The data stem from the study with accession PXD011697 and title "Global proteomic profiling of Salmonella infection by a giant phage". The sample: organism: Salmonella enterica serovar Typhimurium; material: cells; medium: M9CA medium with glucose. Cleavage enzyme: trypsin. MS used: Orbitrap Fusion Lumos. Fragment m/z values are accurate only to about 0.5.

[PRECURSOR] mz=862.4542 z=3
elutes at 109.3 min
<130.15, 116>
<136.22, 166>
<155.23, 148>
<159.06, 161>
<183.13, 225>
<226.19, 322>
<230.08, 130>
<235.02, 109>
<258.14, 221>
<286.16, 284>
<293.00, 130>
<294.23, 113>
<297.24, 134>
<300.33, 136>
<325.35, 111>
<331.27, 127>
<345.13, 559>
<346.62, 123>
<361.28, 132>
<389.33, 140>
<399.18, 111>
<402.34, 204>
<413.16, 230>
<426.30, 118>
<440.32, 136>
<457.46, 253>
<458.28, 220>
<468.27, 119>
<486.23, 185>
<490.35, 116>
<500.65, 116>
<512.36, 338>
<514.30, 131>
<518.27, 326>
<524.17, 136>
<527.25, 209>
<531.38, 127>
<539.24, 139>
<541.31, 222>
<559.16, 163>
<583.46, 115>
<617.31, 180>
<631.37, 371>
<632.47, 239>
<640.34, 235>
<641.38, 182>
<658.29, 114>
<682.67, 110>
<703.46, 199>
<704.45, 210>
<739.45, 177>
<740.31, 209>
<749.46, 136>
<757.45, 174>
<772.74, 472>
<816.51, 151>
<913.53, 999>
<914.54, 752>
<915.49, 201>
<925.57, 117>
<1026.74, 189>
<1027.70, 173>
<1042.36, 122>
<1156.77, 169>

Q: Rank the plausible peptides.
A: DDNITVVWVPGAYELPLATEALAK
Certainty: secure

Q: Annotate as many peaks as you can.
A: 130.15 -> y1-17; 136.22 -> immonium Y; 159.06 -> immonium W; 331.27 -> y3; 345.13 -> b3; 402.34 -> y4; 457.46 -> y9(2+); 531.38 -> y5; 541.31 -> b5-18; 632.47 -> y6; 640.34 -> b6-18; 658.29 -> b6; 703.46 -> y7; 739.45 -> b7-18; 757.45 -> b7; 772.74 -> y15(2+); 816.51 -> y8; 913.53 -> y9; 914.54 -> y9 13C; 1026.74 -> y10